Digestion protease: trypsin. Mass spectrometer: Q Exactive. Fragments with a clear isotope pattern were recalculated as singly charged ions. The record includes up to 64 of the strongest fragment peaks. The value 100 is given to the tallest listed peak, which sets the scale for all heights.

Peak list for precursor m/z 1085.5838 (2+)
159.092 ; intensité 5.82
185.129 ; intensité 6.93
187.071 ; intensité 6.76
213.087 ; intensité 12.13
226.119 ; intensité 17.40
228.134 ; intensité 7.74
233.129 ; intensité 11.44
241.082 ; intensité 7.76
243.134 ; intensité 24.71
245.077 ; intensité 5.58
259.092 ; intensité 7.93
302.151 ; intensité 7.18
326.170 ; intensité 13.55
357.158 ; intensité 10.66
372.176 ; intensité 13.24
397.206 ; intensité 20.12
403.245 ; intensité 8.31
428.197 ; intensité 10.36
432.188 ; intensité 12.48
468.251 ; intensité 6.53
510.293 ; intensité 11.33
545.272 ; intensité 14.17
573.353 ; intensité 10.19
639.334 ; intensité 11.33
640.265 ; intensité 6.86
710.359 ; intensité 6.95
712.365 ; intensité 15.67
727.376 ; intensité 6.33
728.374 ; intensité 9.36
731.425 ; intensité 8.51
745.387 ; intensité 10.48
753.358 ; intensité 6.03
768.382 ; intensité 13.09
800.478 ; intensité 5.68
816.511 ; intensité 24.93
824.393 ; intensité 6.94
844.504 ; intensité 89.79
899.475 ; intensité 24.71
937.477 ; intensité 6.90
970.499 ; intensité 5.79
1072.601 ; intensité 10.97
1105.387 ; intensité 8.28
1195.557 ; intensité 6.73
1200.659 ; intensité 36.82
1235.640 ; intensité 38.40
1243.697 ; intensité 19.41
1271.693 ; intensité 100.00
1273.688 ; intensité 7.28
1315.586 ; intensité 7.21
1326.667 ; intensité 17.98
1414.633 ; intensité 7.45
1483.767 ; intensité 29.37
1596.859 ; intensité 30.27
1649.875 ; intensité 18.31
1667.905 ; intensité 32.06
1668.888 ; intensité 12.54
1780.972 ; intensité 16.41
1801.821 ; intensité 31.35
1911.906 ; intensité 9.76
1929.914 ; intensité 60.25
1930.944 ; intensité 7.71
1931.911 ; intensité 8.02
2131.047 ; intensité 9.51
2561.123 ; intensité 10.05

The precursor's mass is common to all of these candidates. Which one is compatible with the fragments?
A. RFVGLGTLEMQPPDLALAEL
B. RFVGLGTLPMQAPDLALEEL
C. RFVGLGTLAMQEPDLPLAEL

Option B. Tally of matched b and y ions: 5 for A, 14 for B and 5 for C.

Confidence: firm
Annotated peaks: b12 (1271.693), b8 (844.504), b11 (1200.659), b16 (1667.905), b15 (1596.859), b14 (1483.767), a8 (816.511), y2-H2O (243.134), y8 (899.475), APDL internal (397.206), a12 (1243.697), b16-H2O (1649.875), y12 (1326.667), b17 (1780.972), PDL internal (326.170), y3-H2O (372.176), PD internal (213.087), PDLALE internal (639.334), PDLAL internal (510.293), b10 (1072.601), PMQ internal (357.158), PMQA internal (428.197), b5 (573.353), b7 (731.425), b3 (403.245), EE internal (259.092), EE-H2O internal (241.082), GLG internal (228.134), LA internal (185.129), y9 (970.499)